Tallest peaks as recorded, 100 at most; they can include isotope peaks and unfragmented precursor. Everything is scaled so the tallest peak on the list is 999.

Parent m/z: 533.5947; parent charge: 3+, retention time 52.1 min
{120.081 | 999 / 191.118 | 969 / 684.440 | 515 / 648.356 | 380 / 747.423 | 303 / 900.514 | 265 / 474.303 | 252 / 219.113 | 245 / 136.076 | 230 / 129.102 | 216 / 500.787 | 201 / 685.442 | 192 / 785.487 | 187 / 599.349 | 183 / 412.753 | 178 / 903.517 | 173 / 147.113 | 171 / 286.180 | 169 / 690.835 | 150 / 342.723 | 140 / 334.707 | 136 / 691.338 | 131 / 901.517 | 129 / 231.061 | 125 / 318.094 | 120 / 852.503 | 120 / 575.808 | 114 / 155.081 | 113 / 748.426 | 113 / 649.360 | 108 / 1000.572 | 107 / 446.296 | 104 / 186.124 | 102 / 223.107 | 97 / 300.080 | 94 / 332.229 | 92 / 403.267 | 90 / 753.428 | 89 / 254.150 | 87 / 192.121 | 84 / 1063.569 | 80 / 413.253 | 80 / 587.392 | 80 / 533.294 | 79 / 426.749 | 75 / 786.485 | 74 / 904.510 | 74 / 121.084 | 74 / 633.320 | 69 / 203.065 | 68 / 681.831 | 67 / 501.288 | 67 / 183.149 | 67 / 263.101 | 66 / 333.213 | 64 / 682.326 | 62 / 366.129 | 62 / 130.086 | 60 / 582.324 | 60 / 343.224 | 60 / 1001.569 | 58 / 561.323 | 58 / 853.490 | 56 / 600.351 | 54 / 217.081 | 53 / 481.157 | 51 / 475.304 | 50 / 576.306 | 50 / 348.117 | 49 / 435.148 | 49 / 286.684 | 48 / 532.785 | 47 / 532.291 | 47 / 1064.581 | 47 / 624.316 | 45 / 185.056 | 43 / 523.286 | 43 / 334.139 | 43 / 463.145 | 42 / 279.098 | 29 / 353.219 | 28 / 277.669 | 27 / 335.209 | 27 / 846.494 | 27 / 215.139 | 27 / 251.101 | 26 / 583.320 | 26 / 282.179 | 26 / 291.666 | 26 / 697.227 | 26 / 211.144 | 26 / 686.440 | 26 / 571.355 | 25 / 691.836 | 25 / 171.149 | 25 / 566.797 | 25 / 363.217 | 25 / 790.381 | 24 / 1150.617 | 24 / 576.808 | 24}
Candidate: AFDDSYDTPIAAGKK
Certainty: 99%
Chemical formula: C71H107N17O25
Calculated mass: 1597.7624 Da
Precursor mass error: -0.1 ppm
Share of listed intensity explained: 66%
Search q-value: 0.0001
Observed mass: 1597.762 Da
Stretches of unproven order: A1-F2, G13-K14
Fragment annotation: {"120.081": "immonium F", "121.084": "immonium F isotope", "129.102": "y1-H2O", "130.086": "y1-NH3", "136.076": "immonium Y", "147.113": "y1", "183.149": "PI-CO internal", "185.056": "DS-H2O internal", "186.124": "GK internal", "191.118": "a2", "192.121": "a2 isotope", "203.065": "DS internal", "211.144": "PI internal", "217.081": "DT internal", "219.113": "b2", "223.107": "SY-CO internal", "231.061": "DD internal", "251.101": "SY internal", "263.101": "FD internal", "279.098": "YD internal", "282.179": "PIA internal", "300.080": "DDS-H2O internal", "318.094": "DDS internal", "332.229": "y3", "334.139": "b3", "342.723": "y7++", "343.224": "y7++ isotope", "348.117": "DSY-H2O internal", "353.219": "PIAA internal", "366.129": "DSY internal", "403.267": "y4", "474.303": "y5", "475.304": "y5 isotope", "481.157": "DDSY internal", "523.286": "y10-H2O++", "566.797": "y11-H2O++", "575.808": "y11++", "576.306": "y11++ isotope", "576.808": "y11++ 2nd isotope", "587.392": "y6", "624.316": "y12-H2O++", "633.320": "y12++", "681.831": "y13-H2O++", "682.326": "y13-H2O++ isotope", "684.440": "y7", "685.442": "y7 isotope", "686.440": "y7 2nd isotope", "690.835": "y13++", "691.338": "y13++ isotope", "691.836": "y13++ 2nd isotope", "785.487": "y8", "786.485": "y8 isotope", "900.514": "y9", "901.517": "y9 isotope", "1063.569": "y10", "1064.581": "y10 isotope", "1150.617": "y11"}

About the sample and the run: The sample was digested using trypsin.